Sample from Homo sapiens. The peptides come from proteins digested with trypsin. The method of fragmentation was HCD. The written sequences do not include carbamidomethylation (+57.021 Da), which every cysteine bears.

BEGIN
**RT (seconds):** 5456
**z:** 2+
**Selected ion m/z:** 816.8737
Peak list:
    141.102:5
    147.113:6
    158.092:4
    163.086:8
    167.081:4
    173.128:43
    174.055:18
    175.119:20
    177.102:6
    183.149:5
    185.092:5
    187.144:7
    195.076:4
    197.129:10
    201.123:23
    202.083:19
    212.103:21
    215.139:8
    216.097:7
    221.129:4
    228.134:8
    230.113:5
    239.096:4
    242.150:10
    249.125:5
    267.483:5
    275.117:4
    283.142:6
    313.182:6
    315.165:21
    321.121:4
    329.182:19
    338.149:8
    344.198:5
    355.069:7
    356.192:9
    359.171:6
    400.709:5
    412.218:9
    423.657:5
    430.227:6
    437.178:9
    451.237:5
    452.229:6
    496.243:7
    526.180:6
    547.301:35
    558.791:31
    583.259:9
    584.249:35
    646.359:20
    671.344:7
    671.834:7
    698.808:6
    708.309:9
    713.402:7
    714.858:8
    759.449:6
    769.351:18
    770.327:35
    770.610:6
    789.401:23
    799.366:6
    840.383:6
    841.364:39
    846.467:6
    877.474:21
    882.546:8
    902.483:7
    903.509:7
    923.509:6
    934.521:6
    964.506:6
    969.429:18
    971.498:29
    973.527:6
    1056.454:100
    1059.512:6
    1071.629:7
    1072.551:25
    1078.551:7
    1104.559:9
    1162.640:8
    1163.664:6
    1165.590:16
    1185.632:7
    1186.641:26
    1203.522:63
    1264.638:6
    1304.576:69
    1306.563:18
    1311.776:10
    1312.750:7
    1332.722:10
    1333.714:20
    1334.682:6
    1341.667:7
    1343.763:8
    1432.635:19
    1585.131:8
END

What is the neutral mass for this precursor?
Mass (neutral) 1631.733 Da, computed as (m/z − 1.00728) × 2.

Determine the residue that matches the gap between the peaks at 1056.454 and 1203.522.
The peaks are 147.068 apart, matching phenylalanine (F) with residue mass 147.068.

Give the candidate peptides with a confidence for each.
SLQTFSQ(deam)AWFTCR (99%)

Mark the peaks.
158.092: y1-NH3 | 173.128: a2 | 175.119: y1 | 201.123: b2 | 329.182: b3 | 412.218: b4-H2O | 430.227: b4 | 583.259: y4 | 708.309: y11-NH3++ | 769.351: y5 | 840.383: y6 | 969.429: y7 | 1056.454: y8 | 1203.522: y9 | 1304.576: y10 | 1432.635: y11

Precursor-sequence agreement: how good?
Using the theoretical m/z of 816.8774, one obtains an error of -4.5 ppm.

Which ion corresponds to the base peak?
m/z 1056.454, ion y8, the last 8 residues (SQAWFTCR), charge 1+.

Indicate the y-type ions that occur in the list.
y1, y4, y5, y6, y7, y8, y9, y10 and y11.

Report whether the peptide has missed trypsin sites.
It has none.